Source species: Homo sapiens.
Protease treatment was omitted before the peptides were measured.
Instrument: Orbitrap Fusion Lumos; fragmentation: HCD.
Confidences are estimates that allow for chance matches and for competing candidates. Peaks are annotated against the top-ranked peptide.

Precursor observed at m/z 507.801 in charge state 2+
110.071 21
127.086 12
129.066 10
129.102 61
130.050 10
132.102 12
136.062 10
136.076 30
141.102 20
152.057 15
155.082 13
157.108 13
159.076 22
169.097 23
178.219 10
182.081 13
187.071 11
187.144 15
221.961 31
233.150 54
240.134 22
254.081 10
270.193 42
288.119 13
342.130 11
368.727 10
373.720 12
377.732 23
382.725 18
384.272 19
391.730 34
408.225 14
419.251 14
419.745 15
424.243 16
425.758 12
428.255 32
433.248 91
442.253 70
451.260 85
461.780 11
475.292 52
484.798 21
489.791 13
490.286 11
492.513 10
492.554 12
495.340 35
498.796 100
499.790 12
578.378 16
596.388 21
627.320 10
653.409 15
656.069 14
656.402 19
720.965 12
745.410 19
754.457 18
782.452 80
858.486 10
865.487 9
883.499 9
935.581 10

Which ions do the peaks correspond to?
132.102: y1, 159.076: int TG, 187.071: int GE, 233.150: y2, 270.193: b2, 288.119: int TGE, 382.725: b7-H2O(2+), 391.730: b7(2+), 433.248: b8-H2O(2+), 442.253: b8(2+), 495.340: b4, 498.796: parent-H2O(2+), 578.378: b5-H2O, 596.388: b5, 653.409: b6, 745.410: y7, 754.457: a7, 782.452: b7, 858.486: y8, 865.487: b8-H2O, 883.499: b8

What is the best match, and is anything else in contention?
RLPKTGETI (99%)

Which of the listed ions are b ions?
b2, b4, b5, b6, b7 and b8.

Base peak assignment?
The m/z 498.796 peak is parent-H2O(2+), meaning the whole peptide after loss of water.

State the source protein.
Ribokinase (RBKS, Q9H477), residues 34 to 42.